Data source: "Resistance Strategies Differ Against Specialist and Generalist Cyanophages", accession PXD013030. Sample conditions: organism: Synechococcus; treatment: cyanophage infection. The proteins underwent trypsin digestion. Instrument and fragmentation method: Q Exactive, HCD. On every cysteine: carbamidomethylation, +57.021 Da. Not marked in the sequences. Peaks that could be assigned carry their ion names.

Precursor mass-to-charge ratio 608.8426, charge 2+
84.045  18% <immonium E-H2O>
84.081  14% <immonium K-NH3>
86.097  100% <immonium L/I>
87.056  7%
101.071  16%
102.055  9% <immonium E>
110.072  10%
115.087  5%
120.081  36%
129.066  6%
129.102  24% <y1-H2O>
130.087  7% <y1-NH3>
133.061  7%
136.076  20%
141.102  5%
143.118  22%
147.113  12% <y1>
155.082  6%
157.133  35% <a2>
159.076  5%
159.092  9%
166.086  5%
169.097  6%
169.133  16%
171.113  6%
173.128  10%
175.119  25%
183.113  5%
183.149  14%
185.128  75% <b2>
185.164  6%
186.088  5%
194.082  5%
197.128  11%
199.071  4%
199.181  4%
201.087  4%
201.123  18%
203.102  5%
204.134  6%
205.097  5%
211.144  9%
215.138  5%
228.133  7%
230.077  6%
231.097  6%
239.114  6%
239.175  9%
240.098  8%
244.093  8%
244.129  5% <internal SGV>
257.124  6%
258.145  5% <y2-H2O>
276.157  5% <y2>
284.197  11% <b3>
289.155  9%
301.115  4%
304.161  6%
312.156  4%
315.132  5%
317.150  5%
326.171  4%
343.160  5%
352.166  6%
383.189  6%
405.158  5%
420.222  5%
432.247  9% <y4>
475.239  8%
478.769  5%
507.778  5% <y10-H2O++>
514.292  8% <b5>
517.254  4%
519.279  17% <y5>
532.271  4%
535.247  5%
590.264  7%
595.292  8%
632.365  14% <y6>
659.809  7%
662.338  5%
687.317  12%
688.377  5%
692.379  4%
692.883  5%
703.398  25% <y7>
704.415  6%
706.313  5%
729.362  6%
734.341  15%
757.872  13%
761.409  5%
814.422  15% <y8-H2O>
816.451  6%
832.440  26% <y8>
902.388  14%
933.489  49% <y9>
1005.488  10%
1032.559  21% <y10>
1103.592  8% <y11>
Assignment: LAVTEALSGVEK
Match confidence: almost certain, 99%
Modifications: none
Chemical formula: C53H93N13O19
Monoisotopic mass: 1215.6711 Da
Matched intensity: 46%
Measured neutral mass: 1215.671 Da
Order taken from the database: G9-V10